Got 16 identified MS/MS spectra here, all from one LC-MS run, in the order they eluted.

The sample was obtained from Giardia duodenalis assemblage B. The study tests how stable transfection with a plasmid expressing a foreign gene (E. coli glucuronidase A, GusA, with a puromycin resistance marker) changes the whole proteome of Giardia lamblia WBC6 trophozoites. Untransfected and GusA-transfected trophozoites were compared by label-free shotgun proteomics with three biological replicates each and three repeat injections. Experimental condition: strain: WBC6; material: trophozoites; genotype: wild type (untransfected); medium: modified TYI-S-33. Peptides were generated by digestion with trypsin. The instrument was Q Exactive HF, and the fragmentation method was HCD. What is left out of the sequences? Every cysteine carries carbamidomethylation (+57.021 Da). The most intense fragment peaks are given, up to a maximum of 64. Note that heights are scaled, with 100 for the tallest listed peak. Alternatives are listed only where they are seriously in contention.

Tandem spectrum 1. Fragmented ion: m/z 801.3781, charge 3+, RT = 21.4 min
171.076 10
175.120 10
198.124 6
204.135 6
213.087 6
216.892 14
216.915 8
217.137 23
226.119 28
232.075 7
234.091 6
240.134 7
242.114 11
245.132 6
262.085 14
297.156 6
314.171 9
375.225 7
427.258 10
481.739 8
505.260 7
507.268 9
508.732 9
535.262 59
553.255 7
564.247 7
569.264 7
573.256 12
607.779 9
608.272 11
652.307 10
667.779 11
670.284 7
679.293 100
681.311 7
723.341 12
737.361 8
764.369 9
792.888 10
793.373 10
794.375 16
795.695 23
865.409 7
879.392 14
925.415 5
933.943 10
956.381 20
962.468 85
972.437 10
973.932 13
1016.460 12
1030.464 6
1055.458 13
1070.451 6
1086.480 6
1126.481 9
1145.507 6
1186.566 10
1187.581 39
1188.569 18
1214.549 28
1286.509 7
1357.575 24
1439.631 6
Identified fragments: y1 (175.120), internal PAA (240.134), internal QPA (297.156), y9 2+ (481.739), a4 (507.268), b4 (535.262), y4-NH3 (564.247), b10 2+ (607.779), y5 (652.307), y6 (723.341), y7 (794.375), y8 (865.409), y17-NH3 2+ (925.415), y17 2+ (933.943), y9 (962.468), b8 (972.437), b9 (1086.480), a10 (1186.566), y11 (1187.581), b10 (1214.549)
Assignment: RYSQPPQDNQPQPAAAAYQDR at M+1 (0.95)
Modified residues: none
Calculated mass: 2400.1207 Da
Backbone bonds with an ion: 10 of 20
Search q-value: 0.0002
Residues whose order the peaks leave open: R1-Q4, P5-D8, P11-Q12, A17-D20

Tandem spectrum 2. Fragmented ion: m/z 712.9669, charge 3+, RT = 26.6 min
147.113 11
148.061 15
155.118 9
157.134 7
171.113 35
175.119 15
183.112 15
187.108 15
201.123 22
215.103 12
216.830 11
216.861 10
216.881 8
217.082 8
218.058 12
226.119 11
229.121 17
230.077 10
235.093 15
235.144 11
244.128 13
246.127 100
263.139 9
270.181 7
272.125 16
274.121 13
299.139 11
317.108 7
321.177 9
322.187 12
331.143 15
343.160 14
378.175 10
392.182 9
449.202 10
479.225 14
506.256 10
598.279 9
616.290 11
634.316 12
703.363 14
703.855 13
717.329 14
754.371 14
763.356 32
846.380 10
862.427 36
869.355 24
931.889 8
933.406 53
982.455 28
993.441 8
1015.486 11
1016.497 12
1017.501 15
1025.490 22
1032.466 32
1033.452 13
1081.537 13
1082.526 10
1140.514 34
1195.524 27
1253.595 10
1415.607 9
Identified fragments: y1 (147.113), y2-NH3 (201.123), a2 (246.127), b2 (274.121), b3 (331.143), y3 (378.175), y4 (479.225), y10 2+ (598.279), y5 (616.290), y6 (717.329), y7 (846.380), y16 2+ (931.889), y8 (933.406), y9 (1032.466), y10 (1195.524), y12 (1415.607)
Assignment: CLGCETGYYVSETHTCAK at M+1 (0.99)
Modified residues: only the fixed ones
Calculated mass: 2134.8758 Da
Backbone bonds with an ion: 12 of 17
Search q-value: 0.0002
Residues whose order the peaks leave open: C1-L2, C4-T6, G7-Y8, C16-A17

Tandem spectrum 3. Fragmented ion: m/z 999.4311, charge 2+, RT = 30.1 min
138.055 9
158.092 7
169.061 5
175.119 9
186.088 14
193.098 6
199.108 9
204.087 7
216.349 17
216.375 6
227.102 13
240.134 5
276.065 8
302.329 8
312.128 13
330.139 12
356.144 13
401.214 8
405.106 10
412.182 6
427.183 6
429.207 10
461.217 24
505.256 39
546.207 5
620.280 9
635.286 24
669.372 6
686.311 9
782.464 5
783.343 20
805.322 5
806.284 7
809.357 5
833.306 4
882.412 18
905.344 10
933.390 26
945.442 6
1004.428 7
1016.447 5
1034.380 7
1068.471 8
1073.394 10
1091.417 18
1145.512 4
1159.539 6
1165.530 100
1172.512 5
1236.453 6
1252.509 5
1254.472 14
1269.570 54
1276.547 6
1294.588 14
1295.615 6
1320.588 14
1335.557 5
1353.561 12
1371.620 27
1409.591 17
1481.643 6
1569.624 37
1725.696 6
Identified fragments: a2 (158.092), b2-NH3 (169.061), y1 (175.119), b2 (186.088), internal EP-CO (199.108), internal EP (227.102), internal CD (276.065), b4-H2O (312.128), b4 (330.139), a5 (401.214), internal CDE (405.106), b5-NH3 (412.182), b5 (429.207), y4 (505.256), y5 (620.280), y6 (783.343), b8 (833.306), y7 (882.412), y17-H2O 2+ (933.390), y9 (1068.471), y10 (1165.530), y11-H2O (1276.547), y11 (1294.588), y12 (1409.591), y13 (1569.624), y15 (1725.696)
Assignment: NASGVCDEPGEVYDGCIR (0.90)
Modified residues: only the fixed ones
Calculated mass: 1996.8255 Da
Precursor mass error: +11.1 ppm
Backbone bonds with an ion: 13 of 17
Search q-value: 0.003
Residues whose order the peaks leave open: N1-A2, G10-E11, G15-I17

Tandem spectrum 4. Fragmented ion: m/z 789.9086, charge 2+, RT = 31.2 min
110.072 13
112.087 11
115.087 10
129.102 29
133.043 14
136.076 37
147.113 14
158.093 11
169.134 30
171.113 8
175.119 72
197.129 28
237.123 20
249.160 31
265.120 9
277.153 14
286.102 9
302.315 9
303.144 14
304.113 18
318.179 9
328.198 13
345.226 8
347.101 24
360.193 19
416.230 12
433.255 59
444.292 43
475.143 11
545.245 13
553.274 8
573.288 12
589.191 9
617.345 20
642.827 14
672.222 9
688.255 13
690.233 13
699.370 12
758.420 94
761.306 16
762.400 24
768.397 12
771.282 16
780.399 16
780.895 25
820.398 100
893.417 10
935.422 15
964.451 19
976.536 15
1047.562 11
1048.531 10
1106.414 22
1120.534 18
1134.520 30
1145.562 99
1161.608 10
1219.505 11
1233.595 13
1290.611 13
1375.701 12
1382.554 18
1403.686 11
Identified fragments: imm R-NH3 (112.087), imm C(cam) (133.043), imm Y (136.076), y1-NH3 (158.093), internal GI (171.113), y1 (175.119), a2 (249.160), b2 (277.153), y3-NH3 (328.198), y3 (345.226), b3-NH3 (416.230), b3 (433.255), y4 (444.292), y10 2+ (573.288), y11-NH3 2+ (642.827), b6 (758.420), parent-H2O 2+ (780.399), parent-NH3 2+ (780.895), y7 (820.398), y8 (935.422), b9 (1134.520), y10 (1145.562), b10 (1233.595), b11 (1290.611), a12 (1375.701), b12 (1403.686)
Assignment: LYRPLDCSEVGIR at M+1 (0.99)
Modified residues: only the fixed ones
Calculated mass: 1576.8032 Da
Backbone bonds with an ion: 8 of 12
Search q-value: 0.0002
Residues whose order the peaks leave open: L1-Y2, P4-L5, C7-E9

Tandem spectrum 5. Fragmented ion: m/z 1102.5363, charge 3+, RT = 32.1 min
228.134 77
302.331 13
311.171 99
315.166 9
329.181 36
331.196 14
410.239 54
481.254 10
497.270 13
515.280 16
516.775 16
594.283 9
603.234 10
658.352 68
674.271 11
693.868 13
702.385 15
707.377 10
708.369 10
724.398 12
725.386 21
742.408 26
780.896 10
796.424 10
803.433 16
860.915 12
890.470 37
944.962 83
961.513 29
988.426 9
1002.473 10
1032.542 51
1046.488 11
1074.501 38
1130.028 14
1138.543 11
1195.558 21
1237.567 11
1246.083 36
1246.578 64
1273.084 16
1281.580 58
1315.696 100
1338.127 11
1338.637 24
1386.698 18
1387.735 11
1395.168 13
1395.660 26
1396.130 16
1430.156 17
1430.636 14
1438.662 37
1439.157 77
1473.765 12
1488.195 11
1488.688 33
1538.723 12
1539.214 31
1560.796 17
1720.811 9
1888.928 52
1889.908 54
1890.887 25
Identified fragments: b2 (228.134), b3-H2O (311.171), internal SNL (315.166), b3 (329.181), y3 (331.196), b4-H2O (410.239), y9 2+ (481.254), b5-H2O (497.270), b5 (515.280), y10 2+ (516.775), y13 2+ (658.352), y14 2+ (693.868), y6 (702.385), b7-H2O (724.398), b7-NH3 (725.386), b7 (742.408), y16 2+ (780.896), b8-NH3 (796.424), y7 (803.433), y17 2+ (860.915), y8 (890.470), y19 2+ (944.962), y9 (961.513), y20 2+ (1002.473), y10 (1032.542), y22 2+ (1074.501), y23-NH3 2+ (1130.028), y23 2+ (1138.543), y24 2+ (1195.558), y25-NH3 2+ (1237.567), y25 2+ (1246.083), y25 2+ isotope (1246.578), y26-NH3 2+ (1273.084), y26 2+ (1281.580), y13 (1315.696), y27 2+ (1338.127), y27 2+ isotope (1338.637), y28 2+ (1395.168), y28 2+ isotope (1395.660), y29-NH3 2+ (1430.156), y29 2+ (1438.662), y29 2+ isotope (1439.157), y15 (1473.765), y30 2+ (1488.195), y30 2+ isotope (1488.688), y31 2+ (1538.723), y31 2+ isotope (1539.214), y16 (1560.796), y17 (1720.811), y19 (1888.928)
Assignment: NLTVSNLATNQGSDPACSSAPSVAASTTNRPSK at M+2 (0.99)
Modified residues: only the fixed ones
Calculated mass: 3302.5797 Da
Backbone bonds with an ion: 23 of 32
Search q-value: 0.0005
Residues whose order the peaks leave open: N1-L2, G12-S13, P15-A16, P21-V23, T28-R30, P31-K33

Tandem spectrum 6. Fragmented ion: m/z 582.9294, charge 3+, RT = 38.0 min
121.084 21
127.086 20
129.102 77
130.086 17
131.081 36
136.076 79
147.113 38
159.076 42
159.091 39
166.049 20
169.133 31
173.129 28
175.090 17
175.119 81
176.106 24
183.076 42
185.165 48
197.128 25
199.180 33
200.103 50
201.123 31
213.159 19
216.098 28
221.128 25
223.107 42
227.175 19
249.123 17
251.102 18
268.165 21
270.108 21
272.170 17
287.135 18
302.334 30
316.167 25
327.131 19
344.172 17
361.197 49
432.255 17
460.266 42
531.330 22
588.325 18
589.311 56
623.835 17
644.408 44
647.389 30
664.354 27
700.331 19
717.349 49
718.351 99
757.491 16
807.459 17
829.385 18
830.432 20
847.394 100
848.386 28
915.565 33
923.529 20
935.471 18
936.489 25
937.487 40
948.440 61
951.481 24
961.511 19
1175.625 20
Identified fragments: imm Y (136.076), imm W (159.091), y1 (175.119), b2-NH3 (183.076), b2 (200.103), b3-NH3 (270.108), b3 (287.135), y2-NH3 (344.172), y2 (361.197), y3 (460.266), y4 (589.311), y5 (718.351), y6-H2O (829.385), y6 (847.394), y7 (948.440)
Assignment: AQSYSNFTEEEVWR at M+1 (0.95)
Modified residues: none
Calculated mass: 1744.7693 Da
Backbone bonds with an ion: 9 of 13
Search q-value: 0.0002
Residues whose order the peaks leave open: A1-Q2, Y4-F7

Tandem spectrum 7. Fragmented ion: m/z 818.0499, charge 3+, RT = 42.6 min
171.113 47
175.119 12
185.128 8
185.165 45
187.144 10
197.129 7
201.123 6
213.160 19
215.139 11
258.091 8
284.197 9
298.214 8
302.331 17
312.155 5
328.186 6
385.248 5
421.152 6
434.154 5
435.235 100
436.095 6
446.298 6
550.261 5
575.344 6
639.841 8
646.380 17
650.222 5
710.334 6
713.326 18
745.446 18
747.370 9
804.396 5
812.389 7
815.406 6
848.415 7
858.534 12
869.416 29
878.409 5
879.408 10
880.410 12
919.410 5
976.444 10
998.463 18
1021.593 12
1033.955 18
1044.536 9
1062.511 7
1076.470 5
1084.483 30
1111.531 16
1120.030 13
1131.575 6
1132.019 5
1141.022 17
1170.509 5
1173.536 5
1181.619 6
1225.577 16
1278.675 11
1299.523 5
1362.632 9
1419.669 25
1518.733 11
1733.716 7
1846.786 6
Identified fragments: b2 (171.113), y1 (175.119), internal VL-CO (185.165), internal LT-CO (187.144), internal LT-H2O (197.129), internal VL (213.160), internal LT (215.139), b3 (284.197), b4 (385.248), internal CCL (434.154), y3 (435.235), internal DCC (436.095), y4 (550.261), y12 2+ (710.334), y5 (713.326), y6 (812.389), y7 (869.416), y16 2+ (976.444), y8 (998.463), y17 2+ (1033.955), y18 2+ (1084.483), y9 (1111.531), y19-H2O 2+ (1132.019), y19 2+ (1141.022), y10 (1225.577), y11 (1362.632), y12 (1419.669), y13 (1518.733)
Assignment: AVLTDCCLVGHNLEGVYDPYR at M+1 (0.99)
Modified residues: only the fixed ones
Calculated mass: 2450.1359 Da
Backbone bonds with an ion: 16 of 20
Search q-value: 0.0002
Residues whose order the peaks leave open: A1-V2, C6-L8, P19-Y20

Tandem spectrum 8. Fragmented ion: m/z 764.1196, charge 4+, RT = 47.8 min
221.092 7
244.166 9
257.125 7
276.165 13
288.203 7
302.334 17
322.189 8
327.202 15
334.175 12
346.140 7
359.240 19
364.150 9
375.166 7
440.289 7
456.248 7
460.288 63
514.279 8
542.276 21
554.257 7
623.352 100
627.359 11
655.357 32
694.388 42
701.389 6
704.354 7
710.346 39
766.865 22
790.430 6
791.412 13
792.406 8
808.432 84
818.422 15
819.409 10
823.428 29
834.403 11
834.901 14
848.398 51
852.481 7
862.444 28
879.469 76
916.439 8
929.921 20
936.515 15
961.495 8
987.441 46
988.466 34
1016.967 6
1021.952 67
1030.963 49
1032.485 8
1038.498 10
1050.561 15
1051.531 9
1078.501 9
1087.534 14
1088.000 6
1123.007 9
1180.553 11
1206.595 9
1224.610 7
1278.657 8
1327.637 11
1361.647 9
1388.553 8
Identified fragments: b2 (221.092), internal ANA (257.125), y2 (288.203), internal LAH (322.189), b3 (334.175), y3 (359.240), y4 (460.288), a5 (514.279), b5 (542.276), y5 (623.352), a6 (627.359), b6 (655.357), y6 (694.388), b14 2+ (766.865), y7-H2O (790.430), y7-NH3 (791.412), y7 (808.432), b7 (818.422), b15 2+ (848.398), y8-NH3 (862.444), y8 (879.469), b16 2+ (929.921), b17 2+ (987.441), b18-H2O 2+ (1021.952), b18 2+ (1030.963), b9 (1038.498), b19-H2O 2+ (1078.501), b20 2+ (1123.007), b11-H2O (1206.595), b11 (1224.610), b12 (1361.647)
Assignment: GYLAHIYGYSVHGNYYDSIANAYTALR at M+1 (0.99)
Modified residues: none
Calculated mass: 3051.4515 Da
Backbone bonds with an ion: 20 of 26
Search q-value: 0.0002
Residues whose order the peaks leave open: G1-Y2, A4-H5, G8-Y9, S10-V11, G13-N14, L26-R27

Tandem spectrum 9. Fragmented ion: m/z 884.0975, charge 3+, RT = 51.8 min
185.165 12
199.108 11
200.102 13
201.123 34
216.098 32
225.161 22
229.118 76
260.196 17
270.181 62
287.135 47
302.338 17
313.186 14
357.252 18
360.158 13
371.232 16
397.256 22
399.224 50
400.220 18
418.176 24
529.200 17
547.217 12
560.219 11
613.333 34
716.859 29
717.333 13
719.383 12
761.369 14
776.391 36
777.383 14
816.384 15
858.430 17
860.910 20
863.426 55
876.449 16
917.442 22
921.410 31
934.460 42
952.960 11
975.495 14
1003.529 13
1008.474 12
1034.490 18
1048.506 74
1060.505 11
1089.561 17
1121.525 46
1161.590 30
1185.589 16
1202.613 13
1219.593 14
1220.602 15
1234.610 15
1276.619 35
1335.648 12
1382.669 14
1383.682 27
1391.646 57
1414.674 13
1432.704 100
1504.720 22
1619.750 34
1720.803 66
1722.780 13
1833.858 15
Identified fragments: internal QA (200.102), internal VE-CO (201.123), internal SQ (216.098), internal VE (229.118), y2 (260.196), b3 (270.181), internal SQA (287.135), internal QAI (313.186), internal VEM (360.158), y3 (397.256), b4 (399.224), internal SQAI (400.220), internal MSQA (418.176), y5 (613.333), y6 (776.391), b8 (816.384), y15 2+ (860.910), y7 (863.426), y16 2+ (917.442), y8 (934.460), y17 2+ (952.960), y18-NH3 2+ (1008.474), y9 (1048.506), y19 2+ (1060.505), y10 (1161.590), y11 (1276.619), y12 (1391.646), y13 (1504.720), y14 (1619.750), y15 (1720.803), y16 (1833.858)
Assignment: AVVEMSQAITDLDDLNASYSEHLK at M+1 (0.99)
Modified residues: none
Calculated mass: 2648.2640 Da
Backbone bonds with an ion: 18 of 23
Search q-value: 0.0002
Source protein: Chromosome segregation protein SMC/ coiled-coil protein (QR46_4594, A0A132NMY2)
Species: Giardia duodenalis
Residues whose order the peaks leave open: A1-V3, S6-Q7, S20-E21, L23-K24

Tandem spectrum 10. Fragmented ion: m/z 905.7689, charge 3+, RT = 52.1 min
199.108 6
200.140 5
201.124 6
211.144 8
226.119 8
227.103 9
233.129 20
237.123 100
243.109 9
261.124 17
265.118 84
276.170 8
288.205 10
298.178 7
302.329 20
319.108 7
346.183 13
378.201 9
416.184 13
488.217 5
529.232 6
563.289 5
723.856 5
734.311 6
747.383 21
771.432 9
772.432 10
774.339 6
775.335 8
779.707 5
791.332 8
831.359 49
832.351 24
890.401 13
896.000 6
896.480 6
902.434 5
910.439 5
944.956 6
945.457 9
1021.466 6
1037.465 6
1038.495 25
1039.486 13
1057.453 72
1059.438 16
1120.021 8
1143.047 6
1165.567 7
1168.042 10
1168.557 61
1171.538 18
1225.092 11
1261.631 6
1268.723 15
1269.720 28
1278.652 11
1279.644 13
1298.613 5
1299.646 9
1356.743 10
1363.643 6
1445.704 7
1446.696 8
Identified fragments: internal PE-CO (199.108), internal LP (211.144), internal PE (227.103), internal PY-CO (233.129), a2 (237.123), internal PY (261.124), b2 (265.118), internal FK (276.170), y3 (346.183), b3 (378.201), y8 2+ (416.184), y10 2+ (529.232), y7 (734.311), y8 (831.359), y17 2+ (945.457), y18 2+ (1038.495), y10 (1057.453), y19 2+ (1120.021), y20 2+ (1168.557), y21 2+ (1225.092), y13 (1445.704), y13 isotope (1446.696)
Assignment: TYLPYWSEQ[Deamidated]VFKLPEPGSEDNGR at M+2 (0.90)
Modified residues: deamidation on Q9
Calculated mass: 2712.2708 Da
Backbone bonds with an ion: 10 of 22
Residues whose order the peaks leave open: T1-Y2, S7-V10, F11-L13, P14-E15, G17-D20, N21-R23

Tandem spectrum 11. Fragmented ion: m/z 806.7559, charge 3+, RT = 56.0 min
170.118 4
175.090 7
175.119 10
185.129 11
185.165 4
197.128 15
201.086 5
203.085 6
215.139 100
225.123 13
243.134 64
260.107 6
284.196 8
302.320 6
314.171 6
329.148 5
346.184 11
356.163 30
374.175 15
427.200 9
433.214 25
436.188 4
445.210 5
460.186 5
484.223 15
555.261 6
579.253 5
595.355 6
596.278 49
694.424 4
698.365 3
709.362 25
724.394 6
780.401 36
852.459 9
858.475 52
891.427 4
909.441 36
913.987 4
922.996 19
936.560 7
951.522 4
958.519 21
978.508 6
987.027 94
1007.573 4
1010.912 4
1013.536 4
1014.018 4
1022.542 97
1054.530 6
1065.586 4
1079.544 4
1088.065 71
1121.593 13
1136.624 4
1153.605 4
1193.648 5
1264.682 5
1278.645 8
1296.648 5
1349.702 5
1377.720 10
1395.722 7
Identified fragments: internal MA-CO (175.090), y1 (175.119), internal AL (185.129), internal AE (201.086), internal MA (203.085), a2 (215.139), b2-H2O (225.123), b2 (243.134), internal MAG (260.107), internal IEA (314.171), y3 (346.184), b3-H2O (356.163), b3 (374.175), b4-H2O (427.200), y4 (433.214), b4 (445.210), b5-H2O (484.223), b6-H2O (555.261), y5-NH3 (579.253), internal PLRLD (595.355), y5 (596.278), internal PLRLDV (694.424), b13 2+ (698.365), y6 (709.362), y7 (780.401), y15 2+ (858.475), y8-H2O (891.427), y8 (909.441), y16-H2O 2+ (913.987), y16 2+ (922.996), y17 2+ (958.519), y18-NH3 2+ (978.508), y18 2+ (987.027), y19-H2O 2+ (1013.536), y20-NH3 2+ (1079.544), y20 2+ (1088.065), y10 (1121.593), b12-H2O (1278.645), b12 (1296.648), y12 (1349.702), b13-H2O (1377.720), b13 (1395.722)
Assignment: EIMAGAEPLRLDVIEALYSGNR at M+1 (0.99)
Modified residues: none
Calculated mass: 2416.2420 Da
Backbone bonds with an ion: 16 of 21
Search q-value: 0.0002
Source protein: Pyruvate dehydrogenase (Ferredoxin/flavodoxin-dependent) (QR46_1014, A0A132NY12)
Species: Giardia duodenalis
Residues whose order the peaks leave open: E1-I2, P8-R10, L11-D12, G20-N21

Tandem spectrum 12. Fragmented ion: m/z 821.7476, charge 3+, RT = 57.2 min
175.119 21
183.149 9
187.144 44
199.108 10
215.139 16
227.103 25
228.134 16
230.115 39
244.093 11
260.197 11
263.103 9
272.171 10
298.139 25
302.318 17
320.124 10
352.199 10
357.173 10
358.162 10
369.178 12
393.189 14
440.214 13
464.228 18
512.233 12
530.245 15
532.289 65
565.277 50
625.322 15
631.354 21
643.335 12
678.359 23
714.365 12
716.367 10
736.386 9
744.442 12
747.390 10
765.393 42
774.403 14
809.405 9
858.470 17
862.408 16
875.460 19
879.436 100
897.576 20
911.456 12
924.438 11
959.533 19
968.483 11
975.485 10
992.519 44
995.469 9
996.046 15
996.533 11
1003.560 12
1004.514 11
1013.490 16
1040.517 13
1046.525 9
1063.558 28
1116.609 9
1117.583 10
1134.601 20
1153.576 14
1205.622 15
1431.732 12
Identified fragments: y1 (175.119), internal TL-CO (187.144), internal TP (199.108), internal TL (215.139), internal PE (227.103), internal IN (228.134), internal PEA (298.139), internal LDE (358.162), internal PEAA (369.178), y3 (393.189), internal PEAAA (440.214), y4 (464.228), b5-H2O (512.233), b5 (530.245), y10 2+ (532.289), y5 (565.277), b6-H2O (625.322), b6 (643.335), y6 (678.359), b7 (714.365), y14 2+ (716.367), y7-H2O (747.390), y7 (765.393), y8-NH3 (862.408), y8 (879.436), y9-NH3 (975.485), y9 (992.519), b10-H2O (1013.490), y10-NH3 (1046.525), y10 (1063.558), y11-NH3 (1117.583), y11 (1134.601), y12 (1205.622), y14 (1431.732)
Assignment: ATLDELAESTPEAAAINSITASMR at M+1 (0.90)
Modified residues: none
Calculated mass: 2461.2006 Da
Backbone bonds with an ion: 15 of 23
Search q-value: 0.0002
Residues whose order the peaks leave open: A1-E5, E8-T10, P11-E12, S22-M23

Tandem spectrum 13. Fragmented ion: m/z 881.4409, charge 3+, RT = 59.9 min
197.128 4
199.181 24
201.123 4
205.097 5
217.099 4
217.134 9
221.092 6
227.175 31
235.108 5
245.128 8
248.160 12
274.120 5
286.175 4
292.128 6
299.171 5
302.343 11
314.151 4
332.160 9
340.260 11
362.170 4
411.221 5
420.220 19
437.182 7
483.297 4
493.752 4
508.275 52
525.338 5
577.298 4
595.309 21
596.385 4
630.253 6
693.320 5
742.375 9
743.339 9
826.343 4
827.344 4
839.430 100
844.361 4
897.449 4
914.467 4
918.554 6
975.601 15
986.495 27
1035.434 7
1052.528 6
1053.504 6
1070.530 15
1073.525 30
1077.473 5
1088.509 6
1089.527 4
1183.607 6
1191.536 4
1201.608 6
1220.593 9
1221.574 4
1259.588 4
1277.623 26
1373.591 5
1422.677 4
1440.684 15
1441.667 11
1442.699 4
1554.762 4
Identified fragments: a2 (199.181), internal SI (201.123), internal GF (205.097), internal FS-H2O (217.099), internal FP-CO (217.134), internal YG (221.092), b2 (227.175), internal FS (235.108), internal FP (245.128), y2 (248.160), internal GFS-H2O (274.120), internal GFS (292.128), internal IAN (299.171), internal SFP-H2O (314.151), internal SFP (332.160), b3 (340.260), internal PYT (362.170), y3 (411.221), y7 2+ (420.220), y8 2+ (493.752), y4 (508.275), b5 (525.338), y5-H2O (577.298), y5 (595.309), b6 (596.385), internal PFSPYT (693.320), y6 (742.375), y7 (839.430), b9-NH3 (897.449), b9 (914.467), y8 (986.495), b11-H2O (1070.530), y9 (1073.525), b12-H2O (1183.607), b12 (1201.608), y10 (1220.593), y11 (1277.623), y12-H2O (1422.677), y12 (1440.684)
Assignment: LIIANATGCSSIYGFSFPFSPYTK at M+1 (0.99)
Modified residues: only the fixed ones
Calculated mass: 2640.2934 Da
Backbone bonds with an ion: 16 of 23
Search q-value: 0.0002
Source protein: Pyruvate dehydrogenase (Ferredoxin/flavodoxin-dependent) (QR46_1014, A0A132NY12)
Species: Giardia duodenalis
Residues whose order the peaks leave open: A4-N5, T7-C9, S10-I12, T23-K24

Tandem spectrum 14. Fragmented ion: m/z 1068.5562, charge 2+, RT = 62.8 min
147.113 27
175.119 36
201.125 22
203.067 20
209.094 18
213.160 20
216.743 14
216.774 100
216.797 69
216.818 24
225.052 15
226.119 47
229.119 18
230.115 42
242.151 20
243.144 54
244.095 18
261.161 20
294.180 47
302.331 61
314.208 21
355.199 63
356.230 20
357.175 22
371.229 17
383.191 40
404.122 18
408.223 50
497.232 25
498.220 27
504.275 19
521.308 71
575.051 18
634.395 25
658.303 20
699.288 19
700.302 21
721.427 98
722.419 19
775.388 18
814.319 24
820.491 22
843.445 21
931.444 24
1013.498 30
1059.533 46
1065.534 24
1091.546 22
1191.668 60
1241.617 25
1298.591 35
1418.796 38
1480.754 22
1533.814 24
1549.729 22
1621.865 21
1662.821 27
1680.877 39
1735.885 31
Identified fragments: b2 (230.115), y2 (294.180), internal SIL (314.208), internal LNK (356.230), b4-NH3 (383.191), y3 (408.223), b5-H2O (497.232), b5-NH3 (498.220), y4-NH3 (504.275), y4 (521.308), y5 (634.395), b7-H2O (699.288), y6 (721.427), b9-NH3 (814.319), y7 (820.491), parent-NH3 2+ (1059.533), y11 (1191.668), b14-NH3 (1298.591), y14 (1418.796), y15 (1533.814), y17 (1735.885)
Assignment: QTGIDSDGGLGSNLVSILNKF at M+1 (0.99)
Modified residues: none
Calculated mass: 2134.0906 Da
Backbone bonds with an ion: 11 of 20
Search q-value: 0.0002
Residues whose order the peaks leave open: Q1-T2, G3-I4, D5-S6, G8-L10, G11-L14, K20-F21

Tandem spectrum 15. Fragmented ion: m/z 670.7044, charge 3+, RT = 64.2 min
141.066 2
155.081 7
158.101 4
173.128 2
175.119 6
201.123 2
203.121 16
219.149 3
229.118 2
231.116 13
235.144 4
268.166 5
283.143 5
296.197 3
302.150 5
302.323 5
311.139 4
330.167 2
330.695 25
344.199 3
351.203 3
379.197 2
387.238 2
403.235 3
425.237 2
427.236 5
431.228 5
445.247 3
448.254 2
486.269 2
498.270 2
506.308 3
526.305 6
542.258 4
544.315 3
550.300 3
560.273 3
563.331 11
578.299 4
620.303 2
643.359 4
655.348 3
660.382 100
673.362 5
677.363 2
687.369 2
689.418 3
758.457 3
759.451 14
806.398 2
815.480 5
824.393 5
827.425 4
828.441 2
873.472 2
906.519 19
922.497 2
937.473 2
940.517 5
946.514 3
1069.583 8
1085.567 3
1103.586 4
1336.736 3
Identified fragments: internal PG (155.081), internal TV-CO (173.128), y1 (175.119), internal TV (201.123), a2 (203.121), internal VE (229.118), b2 (231.116), internal PGL (268.166), internal YF-CO (283.143), internal PGF (302.150), internal YF (311.139), internal TVE (330.167), y6 2+ (330.695), b3 (344.199), b4-H2O (427.236), internal PGLY (431.228), b4 (445.247), internal PGFLA (486.269), y4 (506.308), b5-H2O (526.305), b5 (544.315), y5 (563.331), internal PGLYF (578.299), y6-NH3 (643.359), b6-H2O (655.348), y6 (660.382), b6 (673.362), internal PGLYFV (677.363), y7 (759.451), b8 (827.425), y8 (906.519), b9 (940.517), y9 (1069.583), b10-H2O (1085.567), b10 (1103.586), y12 (1336.736)
Assignment: MVITVEPGLYFVPGFLAR at M+1 (0.99)
Modified residues: none
Calculated mass: 2008.0856 Da
Backbone bonds with an ion: 13 of 17
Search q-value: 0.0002
Residues whose order the peaks leave open: M1-V2, P7-G8, F15-A17

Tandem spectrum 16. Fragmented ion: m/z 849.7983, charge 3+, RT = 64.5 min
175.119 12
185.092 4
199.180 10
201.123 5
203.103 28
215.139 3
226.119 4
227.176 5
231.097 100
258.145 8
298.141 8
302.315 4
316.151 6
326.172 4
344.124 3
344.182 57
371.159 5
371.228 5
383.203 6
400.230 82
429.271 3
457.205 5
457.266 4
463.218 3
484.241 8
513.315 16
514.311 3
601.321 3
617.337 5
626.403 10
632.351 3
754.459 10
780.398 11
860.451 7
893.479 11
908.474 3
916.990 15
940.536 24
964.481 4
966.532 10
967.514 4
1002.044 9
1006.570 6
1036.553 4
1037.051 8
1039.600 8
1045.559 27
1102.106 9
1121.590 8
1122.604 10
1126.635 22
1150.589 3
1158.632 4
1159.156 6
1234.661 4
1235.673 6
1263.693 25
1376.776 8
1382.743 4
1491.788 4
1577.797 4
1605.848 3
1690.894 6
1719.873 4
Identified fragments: y1 (175.119), internal LI-CO (199.180), internal IS (201.123), a2 (203.103), internal PQ (226.119), internal LI (227.176), b2 (231.097), internal SAV (258.145), b3-H2O (326.172), b3 (344.182), internal ISAV (371.228), y3-NH3 (383.203), y3 (400.230), a4 (429.271), internal LNND (457.205), b4 (457.266), y4 (513.315), y5 (626.403), y10 2+ (632.351), y6 (754.459), y14 2+ (860.451), y15-NH3 2+ (908.474), y15 2+ (916.990), y7 (940.536), y16 2+ (966.532), y17 2+ (1002.044), y18-H2O 2+ (1036.553), y18-NH3 2+ (1037.051), y8 (1039.600), y18 2+ (1045.559), y19 2+ (1102.106), b20 2+ (1122.604), y9 (1126.635), y10 (1263.693), y11 (1376.776), y13 (1605.848)
Assignment: TELISAVLNNDIHSVWQLIPQR at M+1 (0.99)
Modified residues: none
Calculated mass: 2545.3653 Da
Backbone bonds with an ion: 19 of 21
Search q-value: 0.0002
Source protein: Protein 21.1 (QR46_3040, A0A132NS83)
Species: Giardia duodenalis
Residues whose order the peaks leave open: T1-E2, N10-D11